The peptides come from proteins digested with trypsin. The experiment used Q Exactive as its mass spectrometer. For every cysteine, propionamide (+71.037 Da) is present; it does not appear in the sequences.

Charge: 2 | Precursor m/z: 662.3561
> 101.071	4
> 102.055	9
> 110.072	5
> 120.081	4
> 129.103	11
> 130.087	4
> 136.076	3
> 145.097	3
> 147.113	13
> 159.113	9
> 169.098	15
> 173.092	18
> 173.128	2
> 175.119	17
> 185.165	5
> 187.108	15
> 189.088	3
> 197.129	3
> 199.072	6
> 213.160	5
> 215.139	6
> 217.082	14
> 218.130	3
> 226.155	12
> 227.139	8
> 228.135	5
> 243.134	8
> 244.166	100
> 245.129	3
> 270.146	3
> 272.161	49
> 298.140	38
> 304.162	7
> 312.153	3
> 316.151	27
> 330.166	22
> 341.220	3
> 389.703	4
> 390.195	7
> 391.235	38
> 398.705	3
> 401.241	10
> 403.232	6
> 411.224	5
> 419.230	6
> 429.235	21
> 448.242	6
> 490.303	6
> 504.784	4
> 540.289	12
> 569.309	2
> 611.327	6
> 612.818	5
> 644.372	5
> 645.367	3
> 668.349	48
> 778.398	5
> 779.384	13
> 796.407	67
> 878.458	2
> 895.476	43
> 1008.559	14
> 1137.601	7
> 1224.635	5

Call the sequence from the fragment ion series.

The precursor at m/z 662.3561, charge 2+, has a neutral mass of 1322.698 Da.

We read the y series from the C-terminus, starting from water plus a proton (19.018):
y1 175.119: +156.101 = R
y2 304.162: +129.043 = E
y3 403.232: +99.070 = V
y4 540.289: +137.057 = H
y5 611.327: +71.038 = A
y6 668.349: +57.022 = G
y7 796.407: +128.058 = Q
y8 895.476: +99.069 = V
y9 1008.559: +113.083 = L/I
y10 1137.601: +129.042 = E
y11 1224.635: +87.034 = S
Difference between MH+ and the last y ion: 99.07 = V

Take a proton (1.007) as the start and read the b series from the N-terminus:
b2 187.108: +186.101 = perhaps S + V (order unknown)
b3 316.151: +129.043 = E
b4 429.235: +113.084 = L/I

VSELVQGAHVER, calculated mass 1322.694 Da, is the peptide that was matched. These steps cannot tell L from I.

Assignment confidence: 0.99
Assigned peaks: y1 175.119, y2 304.162, y3 403.232, y4 540.289, y5 611.327, y6 668.349, y7 796.407, y7^2+ 398.705, y8 895.476, y8^2+ 448.242, y9 1008.559, y9^2+ 504.784, y10 1137.601, y10^2+ 569.309, y11 1224.635, y11^2+ 612.818, b2 187.108, b3 316.151, b4 429.235, y7-H2O 778.398, y7-NH3 779.384, y7-H2O^2+ 389.703, y7-NH3^2+ 390.195, b2-H2O 169.098, b3-H2O 298.140, b4-H2O 411.224, a2 159.113, a4 401.241, internal LV-CO 185.165, internal SE-CO 189.088, internal SE-H2O 199.072, internal LV 213.160, internal EL-CO 215.139, internal SE 217.082, internal VQ 228.135, internal EL 243.134, internal SEL-H2O 312.153, internal SEL 330.166, internal LVQ 341.220, Imm-Q 101.071, Imm-E 102.055, Imm-H 110.072